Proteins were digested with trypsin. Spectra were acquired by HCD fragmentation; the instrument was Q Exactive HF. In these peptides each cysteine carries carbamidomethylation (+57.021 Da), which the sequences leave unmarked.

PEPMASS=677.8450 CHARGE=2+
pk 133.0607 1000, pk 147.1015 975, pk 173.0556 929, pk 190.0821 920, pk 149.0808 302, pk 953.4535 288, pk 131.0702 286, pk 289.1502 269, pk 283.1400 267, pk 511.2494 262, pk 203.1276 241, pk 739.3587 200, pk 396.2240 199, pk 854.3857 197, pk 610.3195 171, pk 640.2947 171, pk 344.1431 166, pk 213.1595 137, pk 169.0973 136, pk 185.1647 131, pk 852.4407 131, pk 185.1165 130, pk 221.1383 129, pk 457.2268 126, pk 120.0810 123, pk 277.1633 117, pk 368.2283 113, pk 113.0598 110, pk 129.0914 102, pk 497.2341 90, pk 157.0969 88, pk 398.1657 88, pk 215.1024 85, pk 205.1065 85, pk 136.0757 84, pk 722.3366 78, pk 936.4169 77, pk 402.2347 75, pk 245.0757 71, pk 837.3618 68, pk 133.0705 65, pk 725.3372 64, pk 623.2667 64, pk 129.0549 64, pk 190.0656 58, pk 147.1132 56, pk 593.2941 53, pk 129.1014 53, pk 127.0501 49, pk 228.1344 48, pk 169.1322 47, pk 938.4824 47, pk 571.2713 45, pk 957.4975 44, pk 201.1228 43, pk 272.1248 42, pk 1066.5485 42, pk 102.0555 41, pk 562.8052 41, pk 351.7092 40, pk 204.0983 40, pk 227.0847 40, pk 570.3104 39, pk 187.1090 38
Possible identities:
- VDPANIDEVIVGN (prob. 99%)
Modifications: none
Molecular formula: C58H95N15O22
Explained intensity: 60%
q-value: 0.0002
Neutral mass: 1353.675 Da
Termini: one end was not made by the enzyme
Labelled peaks: y1 = 133.06, y2 = 190.08, y3 = 289.15, y4 = 402.23, b2 = 215.10, b5 = 497.23, b6 = 610.32, b8 = 854.39, b9 = 953.45, b10 = 1066.55, y2-NH3 = 173.06, y3-NH3 = 272.12, b6-NH3 = 593.29, b8-NH3 = 837.36, a2 = 187.11, internal VG-CO = 129.10, internal VG = 157.10, internal PA = 169.10, internal VI-CO = 185.16, internal VI = 213.16, internal NI = 228.13, internal DE = 245.08, internal PAN = 283.14, internal DEV = 344.14, internal PANI = 396.22, internal DPAN = 398.17, internal IDEV = 457.23, internal PANID = 511.25, internal PANIDE = 640.29, immonium E = 102.06